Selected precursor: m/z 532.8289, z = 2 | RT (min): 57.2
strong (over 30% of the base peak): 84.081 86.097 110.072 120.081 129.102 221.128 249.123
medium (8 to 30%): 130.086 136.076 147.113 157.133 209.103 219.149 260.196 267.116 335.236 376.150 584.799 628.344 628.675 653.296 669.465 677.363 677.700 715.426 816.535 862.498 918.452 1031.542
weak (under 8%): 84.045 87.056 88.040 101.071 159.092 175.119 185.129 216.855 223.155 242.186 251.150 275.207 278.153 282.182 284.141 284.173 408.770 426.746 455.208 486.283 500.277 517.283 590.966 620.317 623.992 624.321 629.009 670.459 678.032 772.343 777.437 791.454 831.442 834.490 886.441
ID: TFFPLALKK
Match confidence: 99%
Mods: none; Elemental formula: C54H85N11O11; Error: +0.2 ppm; Share of listed intensity explained: 45%; Backbone bonds with an ion: 5 of 8; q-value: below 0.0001; Organism: Mus musculus; Order not fixed by the main ion series: T1-F2, P4-A6
Identified fragments: y1 147.113, y2 275.207, y6 669.465, y6²⁺ 335.236, y7 816.535, y7²⁺ 408.770, b2 249.123, b6 677.363, y1-H2O 129.102, y1-NH3 130.086, a2 221.128, int(PLA) 282.182, imm K-NH3 84.081, imm L/I 86.097, imm F 120.081

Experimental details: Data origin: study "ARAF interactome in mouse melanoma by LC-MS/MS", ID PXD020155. The sample was taken from Mus musculus. Peptides were generated by digestion with trypsin. Fragmentation was carried out by HCD, with Q Exactive HF-X as the instrument.